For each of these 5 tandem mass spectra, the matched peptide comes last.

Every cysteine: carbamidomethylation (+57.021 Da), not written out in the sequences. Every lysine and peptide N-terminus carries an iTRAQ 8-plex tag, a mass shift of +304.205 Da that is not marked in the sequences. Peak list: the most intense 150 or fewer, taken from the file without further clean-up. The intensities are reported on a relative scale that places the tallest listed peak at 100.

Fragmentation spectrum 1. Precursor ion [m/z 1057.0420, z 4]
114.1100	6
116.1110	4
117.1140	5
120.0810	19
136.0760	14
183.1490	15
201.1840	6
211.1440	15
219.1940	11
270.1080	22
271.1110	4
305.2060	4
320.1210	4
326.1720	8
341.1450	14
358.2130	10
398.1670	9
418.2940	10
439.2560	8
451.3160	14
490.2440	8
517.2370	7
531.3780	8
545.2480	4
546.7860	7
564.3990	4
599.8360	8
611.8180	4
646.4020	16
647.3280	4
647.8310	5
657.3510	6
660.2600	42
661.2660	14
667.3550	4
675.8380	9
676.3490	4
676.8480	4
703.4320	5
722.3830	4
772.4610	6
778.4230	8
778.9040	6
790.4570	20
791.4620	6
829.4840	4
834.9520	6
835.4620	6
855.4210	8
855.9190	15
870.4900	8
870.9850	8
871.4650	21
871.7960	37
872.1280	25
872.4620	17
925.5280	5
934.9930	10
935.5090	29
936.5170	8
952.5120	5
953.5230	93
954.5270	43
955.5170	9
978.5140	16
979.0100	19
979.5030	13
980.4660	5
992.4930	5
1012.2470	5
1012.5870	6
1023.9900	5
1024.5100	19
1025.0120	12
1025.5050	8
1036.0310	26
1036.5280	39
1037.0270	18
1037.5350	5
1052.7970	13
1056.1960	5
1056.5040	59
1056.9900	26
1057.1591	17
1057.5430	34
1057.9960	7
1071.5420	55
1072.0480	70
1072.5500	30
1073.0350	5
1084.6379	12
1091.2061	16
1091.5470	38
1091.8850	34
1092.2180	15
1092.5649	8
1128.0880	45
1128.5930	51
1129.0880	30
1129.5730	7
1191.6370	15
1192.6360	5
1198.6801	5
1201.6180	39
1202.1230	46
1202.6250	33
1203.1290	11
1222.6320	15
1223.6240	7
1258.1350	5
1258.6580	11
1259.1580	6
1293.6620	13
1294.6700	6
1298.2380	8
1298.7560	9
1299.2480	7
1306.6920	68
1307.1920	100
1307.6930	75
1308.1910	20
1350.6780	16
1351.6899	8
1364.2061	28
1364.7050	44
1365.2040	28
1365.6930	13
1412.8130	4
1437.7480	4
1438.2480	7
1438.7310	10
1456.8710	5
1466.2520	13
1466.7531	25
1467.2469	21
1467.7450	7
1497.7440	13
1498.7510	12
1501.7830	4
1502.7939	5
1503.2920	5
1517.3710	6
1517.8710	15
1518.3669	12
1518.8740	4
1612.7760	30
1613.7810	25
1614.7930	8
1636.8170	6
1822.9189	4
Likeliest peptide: LLDGSYPGDAGFDPLFLADSQ(deam)ALLEDYRDAEIK isolated at M+1
Conf.: very likely, 90%
Labelled peaks:
- reporter ion, 114.11
- reporter ion, 116.11
- reporter ion, 117.11
- imm. Y, 136.08
- internal PL-CO, 183.15
- internal PL, 211.14
- internal PGD, 270.11
- internal PGD isotope, 271.11
- internal GFD, 320.12
- internal DPL, 326.17
- internal PGDA, 341.15
- internal PLF, 358.21
- internal PGDAG, 398.17
- b1, 418.29
- y1, 451.32
- b2, 531.38
- y2, 564.40
- y7 2+, 599.84
- b3, 646.40
- y8 2+, 657.35
- b4, 703.43
- b5-H2O, 772.46
- y10 2+, 778.42
- b5, 790.46
- b5 isotope, 791.46
- y11 2+, 834.95
- y12 2+, 870.49
- y12 2+ isotope, 870.99
- y20 3+, 871.47
- y20 3+ isotope, 871.80
- y20 3+ 2nd isotope, 872.13
- y20 3+ 3rd isotope, 872.46
- a6, 925.53
- y13 2+, 934.99
- b6-H2O, 935.51
- b6-H2O isotope, 936.52
- b6, 953.52
- b6 isotope, 954.53
- y14 2+, 978.51
- y14 2+ isotope, 979.01
- y14 2+ 2nd isotope, 979.50
- y15 2+, 1036.03
- y15 2+ isotope, 1036.53
- y15 2+ 2nd isotope, 1037.03
- y15 2+ 3rd isotope, 1037.54
- y16 2+, 1071.54
- y16 2+ isotope, 1072.05
- y16 2+ 2nd isotope, 1072.55
- y27 3+, 1091.21
- y27 3+ isotope, 1091.55
- y27 3+ 2nd isotope, 1091.89
- y27 3+ 3rd isotope, 1092.22
- y17 2+, 1128.09
- y17 2+ isotope, 1128.59
- y17 2+ 2nd isotope, 1129.09
- y7, 1198.68
- y18 2+, 1201.62
- y18 2+ isotope, 1202.12
- y18 2+ 2nd isotope, 1202.63
- y18 2+ 3rd isotope, 1203.13
- b9, 1222.63
- b10, 1293.66
- b10 isotope, 1294.67
- y20 2+, 1306.69
- y20 2+ isotope, 1307.19
- y20 2+ 2nd isotope, 1307.69
- y20 2+ 3rd isotope, 1308.19
- b11, 1350.68
- b11 isotope, 1351.69
- y21 2+, 1364.21
- y21 2+ isotope, 1364.71
- y21 2+ 2nd isotope, 1365.20
- y22 2+, 1437.75
- y22 2+ isotope, 1438.25
- y23 2+, 1466.25
- y23 2+ isotope, 1466.75
- y23 2+ 2nd isotope, 1467.25
- y23 2+ 3rd isotope, 1467.75
- b12, 1497.74
- b12 isotope, 1498.75
- y24 2+, 1501.78
- b13, 1612.78
- b13 isotope, 1613.78
- b13 2nd isotope, 1614.79
- b15, 1822.92

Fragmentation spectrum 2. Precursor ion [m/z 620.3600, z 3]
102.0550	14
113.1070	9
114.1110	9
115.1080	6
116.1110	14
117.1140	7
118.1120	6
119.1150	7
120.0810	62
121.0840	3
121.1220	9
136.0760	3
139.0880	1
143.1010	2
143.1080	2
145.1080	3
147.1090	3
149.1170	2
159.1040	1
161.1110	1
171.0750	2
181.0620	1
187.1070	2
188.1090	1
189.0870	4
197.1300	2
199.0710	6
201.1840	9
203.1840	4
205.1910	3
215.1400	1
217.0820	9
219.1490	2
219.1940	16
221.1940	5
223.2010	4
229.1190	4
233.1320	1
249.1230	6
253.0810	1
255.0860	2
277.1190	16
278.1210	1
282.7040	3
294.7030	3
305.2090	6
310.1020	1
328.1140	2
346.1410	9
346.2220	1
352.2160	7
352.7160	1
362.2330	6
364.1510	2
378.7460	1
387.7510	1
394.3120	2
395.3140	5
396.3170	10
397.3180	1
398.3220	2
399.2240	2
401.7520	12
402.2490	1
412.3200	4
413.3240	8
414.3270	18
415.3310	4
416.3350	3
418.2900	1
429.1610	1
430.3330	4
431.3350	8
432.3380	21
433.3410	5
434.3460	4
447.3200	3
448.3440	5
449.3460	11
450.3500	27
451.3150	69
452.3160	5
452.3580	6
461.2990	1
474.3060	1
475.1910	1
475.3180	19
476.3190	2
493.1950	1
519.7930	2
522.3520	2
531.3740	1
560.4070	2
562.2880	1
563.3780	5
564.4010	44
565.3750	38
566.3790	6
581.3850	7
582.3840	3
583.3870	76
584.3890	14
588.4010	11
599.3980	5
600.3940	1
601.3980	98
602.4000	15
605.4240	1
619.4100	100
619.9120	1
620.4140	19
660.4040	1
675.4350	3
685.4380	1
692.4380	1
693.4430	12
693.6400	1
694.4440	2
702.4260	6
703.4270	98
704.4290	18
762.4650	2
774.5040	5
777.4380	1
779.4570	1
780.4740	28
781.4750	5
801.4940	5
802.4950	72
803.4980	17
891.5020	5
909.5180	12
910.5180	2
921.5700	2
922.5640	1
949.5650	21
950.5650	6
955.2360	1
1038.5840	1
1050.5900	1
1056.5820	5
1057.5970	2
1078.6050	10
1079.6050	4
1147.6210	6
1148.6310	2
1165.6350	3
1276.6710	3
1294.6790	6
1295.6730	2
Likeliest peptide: GLLDVFESEIK isolated at M+1
Conf.: near certain, 99%
Labelled peaks:
- imm. E, 102.06
- reporter ion, 113.11
- reporter ion, 114.11
- reporter ion, 115.11
- reporter ion, 116.11
- reporter ion, 117.11
- reporter ion, 118.11
- reporter ion, 119.12
- reporter ion, 121.12
- internal ES-CO, 189.09
- internal ES-H2O, 199.07
- internal ES, 217.08
- internal LD, 229.12
- internal FE-CO, 249.12
- internal FE, 277.12
- internal FE isotope, 278.12
- y2 2+, 282.70
- intact tag, 305.21
- internal FES-H2O, 346.14
- b1, 362.23
- internal FES, 364.15
- a2, 447.32
- y1, 451.32
- y1 isotope, 452.32
- b2, 475.32
- b2 isotope, 476.32
- internal FESE, 493.20
- y6-H2O 2+, 519.79
- a3, 560.41
- y2, 564.40
- b3, 588.40
- y3-H2O, 675.44
- y3, 693.44
- y3 isotope, 694.44
- b4, 703.43
- b4 isotope, 704.43
- y4-H2O, 762.47
- a5, 774.50
- y4, 780.47
- y4 isotope, 781.48
- b5, 802.50
- b5 isotope, 803.50
- y5-H2O, 891.50
- y5, 909.52
- y5 isotope, 910.52
- a6, 921.57
- b6, 949.57
- b6 isotope, 950.57
- y6, 1056.58
- b7, 1078.61
- b7 isotope, 1079.61
- b8-H2O, 1147.62
- b8-H2O isotope, 1148.63
- b8, 1165.64
- b9-H2O, 1276.67
- b9, 1294.68
- b9 isotope, 1295.67

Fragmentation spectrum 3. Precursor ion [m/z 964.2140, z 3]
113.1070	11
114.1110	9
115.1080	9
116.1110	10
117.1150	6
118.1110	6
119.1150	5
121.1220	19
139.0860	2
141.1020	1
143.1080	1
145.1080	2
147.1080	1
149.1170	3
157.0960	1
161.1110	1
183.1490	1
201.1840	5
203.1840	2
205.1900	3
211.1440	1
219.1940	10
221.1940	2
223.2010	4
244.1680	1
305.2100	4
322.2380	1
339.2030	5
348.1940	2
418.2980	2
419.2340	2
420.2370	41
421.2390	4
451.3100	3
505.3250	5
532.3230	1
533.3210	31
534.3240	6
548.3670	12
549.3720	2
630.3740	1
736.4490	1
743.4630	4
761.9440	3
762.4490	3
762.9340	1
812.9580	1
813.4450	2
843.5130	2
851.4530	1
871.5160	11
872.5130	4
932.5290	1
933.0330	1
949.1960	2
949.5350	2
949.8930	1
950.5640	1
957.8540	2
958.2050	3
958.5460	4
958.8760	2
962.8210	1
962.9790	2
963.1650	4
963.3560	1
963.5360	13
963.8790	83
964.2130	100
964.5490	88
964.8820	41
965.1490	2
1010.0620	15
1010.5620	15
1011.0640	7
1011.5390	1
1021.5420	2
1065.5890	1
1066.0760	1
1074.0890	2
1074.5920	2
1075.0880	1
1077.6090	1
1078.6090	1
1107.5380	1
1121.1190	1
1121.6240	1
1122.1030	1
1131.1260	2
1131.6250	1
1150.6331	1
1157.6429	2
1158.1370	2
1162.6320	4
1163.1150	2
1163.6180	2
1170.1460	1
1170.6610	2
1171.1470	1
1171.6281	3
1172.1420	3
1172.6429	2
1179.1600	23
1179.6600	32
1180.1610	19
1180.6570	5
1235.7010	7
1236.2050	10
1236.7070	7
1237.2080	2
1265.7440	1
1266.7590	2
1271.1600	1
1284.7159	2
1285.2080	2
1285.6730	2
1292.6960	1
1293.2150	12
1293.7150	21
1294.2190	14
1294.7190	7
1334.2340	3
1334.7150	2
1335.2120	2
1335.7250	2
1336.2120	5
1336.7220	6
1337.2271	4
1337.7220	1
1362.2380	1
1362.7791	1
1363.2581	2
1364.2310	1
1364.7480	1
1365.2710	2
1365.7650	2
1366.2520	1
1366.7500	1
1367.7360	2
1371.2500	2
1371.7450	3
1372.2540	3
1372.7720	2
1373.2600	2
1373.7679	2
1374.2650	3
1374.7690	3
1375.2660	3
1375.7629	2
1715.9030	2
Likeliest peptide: DIPLQPGVNETRPFATLSTPK isolated at M+1
Conf.: near certain, 99%
Labelled peaks:
- reporter ion, 113.11
- reporter ion, 114.11
- reporter ion, 115.11
- reporter ion, 116.11
- reporter ion, 117.12
- reporter ion, 118.11
- reporter ion, 119.12
- reporter ion, 121.12
- internal GV, 157.10
- internal IP-CO, 183.15
- internal IP, 211.14
- intact tag, 305.21
- internal PLQ, 339.20
- b1, 420.24
- b1 isotope, 421.24
- y1, 451.31
- a2, 505.33
- b2, 533.32
- b2 isotope, 534.32
- y2, 548.37
- y2 isotope, 549.37
- b3, 630.37
- y4, 736.45
- b4, 743.46
- y11 2+, 761.94
- y11 2+ isotope, 762.45
- b12 2+, 812.96
- b5, 871.52
- b5 isotope, 872.51
- y6, 950.56
- p-NH3 3+, 958.21
- p-NH3 3+ isotope, 958.55
- p-NH3 3+ 2nd isotope, 958.88
- p 3+, 963.88
- p 3+ isotope, 964.21
- p 3+ 2nd isotope, 964.55
- p 3+ 3rd isotope, 964.88
- y16 2+, 1010.06
- y16 2+ isotope, 1010.56
- y16 2+ 2nd isotope, 1011.06
- y17-NH3 2+, 1065.59
- y17 2+, 1074.09
- y17 2+ isotope, 1074.59
- y17 2+ 2nd isotope, 1075.09
- b17 2+, 1077.61
- b18 2+, 1121.12
- b18 2+ isotope, 1121.62
- y18-NH3 2+, 1122.10
- b19-H2O 2+, 1162.63
- b19-NH3 2+, 1163.12
- b19-NH3 2+ isotope, 1163.62
- y19-H2O 2+, 1170.15
- y19-NH3 2+, 1170.66
- b19 2+, 1171.63
- y19 2+, 1179.16
- y19 2+ isotope, 1179.66
- y19 2+ 2nd isotope, 1180.16
- y19 2+ 3rd isotope, 1180.66
- y20 2+, 1235.70
- y20 2+ isotope, 1236.21
- y20 2+ 2nd isotope, 1236.71
- y20 2+ 3rd isotope, 1237.21
- y9, 1265.74
- b10, 1367.74

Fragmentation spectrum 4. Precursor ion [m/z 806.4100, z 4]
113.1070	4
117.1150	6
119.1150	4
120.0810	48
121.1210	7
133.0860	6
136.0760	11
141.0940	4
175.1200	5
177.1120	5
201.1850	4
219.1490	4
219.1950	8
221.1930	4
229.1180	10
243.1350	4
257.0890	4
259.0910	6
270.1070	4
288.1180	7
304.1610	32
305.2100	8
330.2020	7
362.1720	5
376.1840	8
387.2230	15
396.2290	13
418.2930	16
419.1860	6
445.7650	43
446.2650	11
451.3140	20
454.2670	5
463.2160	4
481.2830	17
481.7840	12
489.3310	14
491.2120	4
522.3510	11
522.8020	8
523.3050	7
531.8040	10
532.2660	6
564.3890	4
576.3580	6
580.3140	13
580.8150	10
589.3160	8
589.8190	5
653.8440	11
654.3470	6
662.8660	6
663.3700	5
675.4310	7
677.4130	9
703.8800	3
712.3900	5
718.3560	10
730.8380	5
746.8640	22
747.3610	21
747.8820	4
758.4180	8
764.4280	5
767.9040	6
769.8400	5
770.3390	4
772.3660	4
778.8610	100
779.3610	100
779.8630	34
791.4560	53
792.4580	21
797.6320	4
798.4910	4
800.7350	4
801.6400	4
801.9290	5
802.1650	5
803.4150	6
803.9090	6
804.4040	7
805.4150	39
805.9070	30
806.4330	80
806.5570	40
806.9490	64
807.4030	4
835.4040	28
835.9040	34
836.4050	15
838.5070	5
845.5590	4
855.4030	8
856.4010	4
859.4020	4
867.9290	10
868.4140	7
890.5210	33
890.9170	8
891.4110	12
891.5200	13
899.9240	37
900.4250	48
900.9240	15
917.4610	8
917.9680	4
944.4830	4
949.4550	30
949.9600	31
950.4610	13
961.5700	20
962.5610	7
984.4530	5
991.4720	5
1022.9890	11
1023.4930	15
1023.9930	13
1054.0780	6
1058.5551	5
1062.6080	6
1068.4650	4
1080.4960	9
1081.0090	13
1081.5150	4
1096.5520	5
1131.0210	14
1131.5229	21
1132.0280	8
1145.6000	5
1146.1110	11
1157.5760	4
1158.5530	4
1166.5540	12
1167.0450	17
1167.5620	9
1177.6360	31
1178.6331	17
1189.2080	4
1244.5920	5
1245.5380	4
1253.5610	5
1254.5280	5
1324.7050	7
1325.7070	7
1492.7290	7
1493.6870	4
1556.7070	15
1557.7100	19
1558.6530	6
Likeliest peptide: LASTNVATDFVELPSQLM(ox)EHWLDER isolated at M+1
Conf.: near certain, 98%
Labelled peaks:
- reporter ion, 113.11
- reporter ion, 117.12
- reporter ion, 119.12
- reporter ion, 121.12
- y1, 175.12
- internal VE, 229.12
- internal EL, 243.14
- internal ATD-H2O, 270.11
- internal ATD, 288.12
- y2, 304.16
- intact tag, 305.21
- internal DFV, 362.17
- internal FVE, 376.18
- b1, 418.29
- y3, 419.19
- internal TDFV, 463.22
- b2, 489.33
- internal DFVE, 491.21
- y4, 532.27
- b3, 576.36
- b4, 677.41
- y5, 718.36
- y12-CH4SO 2+, 746.86
- y12-CH4SO 2+ isotope, 747.36
- y12-H2O 2+, 769.84
- y12-H2O 2+ isotope, 770.34
- y12 2+, 778.86
- y12 2+ isotope, 779.36
- y12 2+ 2nd isotope, 779.86
- b5, 791.46
- b5 isotope, 792.46
- p-H2O 4+, 801.64
- y13 2+, 835.40
- y13 2+ isotope, 835.90
- y13 2+ 2nd isotope, 836.41
- y6, 855.40
- y6 isotope, 856.40
- y14-CH4SO 2+, 867.93
- b6, 890.52
- y14-H2O 2+, 890.92
- y14-NH3 2+, 891.41
- b6 isotope, 891.52
- y14 2+, 899.92
- y14 2+ isotope, 900.43
- y14 2+ 2nd isotope, 900.92
- y15-CH4SO 2+, 917.46
- y15-CH4SO 2+ isotope, 917.97
- y15 2+, 949.46
- y15 2+ isotope, 949.96
- y15 2+ 2nd isotope, 950.46
- b7, 961.57
- y7, 984.45
- y16 2+, 1022.99
- y16 2+ isotope, 1023.49
- y16 2+ 2nd isotope, 1023.99
- b8, 1062.61
- y17 2+, 1080.50
- y18 2+, 1131.02
- y18 2+ isotope, 1131.52
- y18 2+ 2nd isotope, 1132.03
- y19 2+, 1166.55
- b9, 1177.64
- b9 isotope, 1178.63
- y9, 1244.59
- b10, 1324.71
- b10 isotope, 1325.71
- y12, 1556.71
- y12 isotope, 1557.71

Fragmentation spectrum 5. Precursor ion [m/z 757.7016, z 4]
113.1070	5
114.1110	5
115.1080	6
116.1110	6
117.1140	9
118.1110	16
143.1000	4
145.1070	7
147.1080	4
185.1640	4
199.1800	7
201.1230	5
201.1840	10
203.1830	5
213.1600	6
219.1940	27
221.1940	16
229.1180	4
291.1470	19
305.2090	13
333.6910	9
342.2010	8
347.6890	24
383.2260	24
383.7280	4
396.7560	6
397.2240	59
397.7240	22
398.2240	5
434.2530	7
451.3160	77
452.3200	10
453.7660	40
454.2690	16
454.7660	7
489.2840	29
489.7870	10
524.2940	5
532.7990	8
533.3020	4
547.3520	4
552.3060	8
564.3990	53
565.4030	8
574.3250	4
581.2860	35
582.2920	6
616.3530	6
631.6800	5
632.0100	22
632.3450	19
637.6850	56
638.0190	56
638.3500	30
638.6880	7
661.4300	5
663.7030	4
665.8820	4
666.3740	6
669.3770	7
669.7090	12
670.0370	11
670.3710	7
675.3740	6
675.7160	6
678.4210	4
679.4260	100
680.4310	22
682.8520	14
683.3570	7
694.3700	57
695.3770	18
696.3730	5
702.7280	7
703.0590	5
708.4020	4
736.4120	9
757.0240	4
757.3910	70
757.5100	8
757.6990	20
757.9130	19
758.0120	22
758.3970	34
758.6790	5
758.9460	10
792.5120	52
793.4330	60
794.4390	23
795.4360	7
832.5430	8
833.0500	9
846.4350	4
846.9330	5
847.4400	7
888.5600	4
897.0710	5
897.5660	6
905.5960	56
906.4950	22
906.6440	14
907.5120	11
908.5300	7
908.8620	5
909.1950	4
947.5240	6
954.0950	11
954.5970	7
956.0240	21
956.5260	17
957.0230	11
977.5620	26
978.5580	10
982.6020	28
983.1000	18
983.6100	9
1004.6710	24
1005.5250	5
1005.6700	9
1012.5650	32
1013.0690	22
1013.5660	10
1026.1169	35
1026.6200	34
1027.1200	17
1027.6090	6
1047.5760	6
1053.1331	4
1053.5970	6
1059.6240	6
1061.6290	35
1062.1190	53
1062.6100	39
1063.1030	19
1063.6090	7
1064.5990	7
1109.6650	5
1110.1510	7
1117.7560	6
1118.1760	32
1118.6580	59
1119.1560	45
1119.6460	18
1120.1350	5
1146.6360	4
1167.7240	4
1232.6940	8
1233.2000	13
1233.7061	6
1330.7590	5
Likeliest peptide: EM(ox)IVLASGNENKLVLIDP(ox)K
Conf.: very likely, 85%
Labelled peaks:
- reporter ion, 113.11
- reporter ion, 114.11
- reporter ion, 115.11
- reporter ion, 116.11
- reporter ion, 117.11
- reporter ion, 118.11
- internal LID, 342.20
- b1, 434.25
- y1, 451.32
- y1 isotope, 452.32
- b2, 581.29
- b2 isotope, 582.29
- a3, 666.37
- b3, 694.37
- b3 isotope, 695.38
- p 4+, 757.70
- b4, 793.43
- b4 isotope, 794.44
- b4 2nd isotope, 795.44
- y9 2+, 832.54
- y9 2+ isotope, 833.05
- y10 2+, 897.07
- y10 2+ isotope, 897.57
- b12-NH3 2+, 947.52
- y11 2+, 954.10
- y11 2+ isotope, 954.60
- b12 2+, 956.02
- b12 2+ isotope, 956.53
- b12 2+ 2nd isotope, 957.02
- b6, 977.56
- b6 isotope, 978.56
- y12 2+, 982.60
- y12 2+ isotope, 983.10
- y12 2+ 2nd isotope, 983.61
- b13 2+, 1012.57
- b13 2+ isotope, 1013.07
- b13 2+ 2nd isotope, 1013.57
- y13 2+, 1026.12
- y13 2+ isotope, 1026.62
- y13 2+ 2nd isotope, 1027.12
- b14-NH3 2+, 1053.60
- y14 2+, 1061.63
- b14 2+, 1062.12
- b7, 1064.60
- y15-NH3 2+, 1109.67
- b15-NH3 2+, 1110.15
- y15 2+, 1118.18
- b15 2+, 1118.66
- b15 2+ isotope, 1119.16
- b17 2+, 1232.69
- b17 2+ isotope, 1233.20
- b17 2+ 2nd isotope, 1233.71

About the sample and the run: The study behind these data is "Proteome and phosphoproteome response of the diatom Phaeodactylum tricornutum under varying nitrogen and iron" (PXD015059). The sample was prepared from Phaeodactylum tricornutum. For digestion, trypsin was used. MS used: LTQ Orbitrap Velos.